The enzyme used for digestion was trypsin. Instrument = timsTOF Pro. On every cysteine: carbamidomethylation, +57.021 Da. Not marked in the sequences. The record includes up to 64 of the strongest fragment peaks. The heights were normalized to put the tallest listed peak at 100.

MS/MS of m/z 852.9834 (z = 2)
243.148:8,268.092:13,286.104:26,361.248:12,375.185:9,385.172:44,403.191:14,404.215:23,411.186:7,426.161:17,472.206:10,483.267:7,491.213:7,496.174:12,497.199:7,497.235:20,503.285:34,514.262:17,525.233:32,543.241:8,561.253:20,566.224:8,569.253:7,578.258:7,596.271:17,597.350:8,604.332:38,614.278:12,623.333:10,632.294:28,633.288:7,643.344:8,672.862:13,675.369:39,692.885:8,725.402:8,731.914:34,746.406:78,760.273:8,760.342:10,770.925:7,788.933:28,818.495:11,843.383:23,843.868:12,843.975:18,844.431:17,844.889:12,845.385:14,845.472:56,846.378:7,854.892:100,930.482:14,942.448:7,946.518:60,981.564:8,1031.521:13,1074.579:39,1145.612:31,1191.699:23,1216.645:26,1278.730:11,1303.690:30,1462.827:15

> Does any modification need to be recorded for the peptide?
None.

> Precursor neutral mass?
The expression (m/z − 1.00728) × 2 evaluates to 1703.952 Da.

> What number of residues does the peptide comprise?
It contains 16 residues.

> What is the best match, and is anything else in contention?
  KNPSSPLYTSLGVITK 99%

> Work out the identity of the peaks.
b2 243.148, y3 361.248, b5-17 497.235, b5 514.262, b12^2 623.333, b13^2 672.862, y14^2 731.914, b15-18^2 770.925, y15^2 788.933, y8 818.495, parent-18^2 843.975, y9 981.564, y11 1191.699, y12 1278.730, y14 1462.827

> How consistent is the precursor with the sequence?
That is an error of +3.8 ppm, since the calculated m/z is 852.9802.